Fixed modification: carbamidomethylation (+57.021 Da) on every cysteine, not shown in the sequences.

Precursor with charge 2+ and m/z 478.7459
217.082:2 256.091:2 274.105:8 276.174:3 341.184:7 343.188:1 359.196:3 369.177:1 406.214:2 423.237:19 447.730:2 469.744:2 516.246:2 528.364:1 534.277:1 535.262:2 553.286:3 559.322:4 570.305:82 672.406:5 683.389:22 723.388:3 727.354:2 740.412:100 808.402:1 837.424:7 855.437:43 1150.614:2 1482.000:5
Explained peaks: 423.237 [y(3) +FTR], 570.305 [y(4) +F], 683.389 [y(5) +L], 740.412 [y(6) +G], 855.437 [y(7) +D], 217.082 [b(2) +TD], 274.105 [b(3) +G], 406.214 [y(3)-17], 723.388 [y(6)-17], 837.424 [y(7)-18], 256.091 [b(3)-18], 369.177 [b(4)-18], 516.246 [b(5)-18], 469.744 [prec-18^2]
Candidate: TDGLFFTR, probability 0.99
Modifications: none
Formula: C44H65N11O13
Calculated mass: 955.4763 Da
Mass error: +1.0 ppm
Explained intensity: 88%
Bonds covered: 5 of 7
Order taken from the database: F6-R8

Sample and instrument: Sample from Phytophthora nicotianae. Enzymatic digestion was performed using trypsin. Tandem mass spectra were obtained on timsTOF Pro.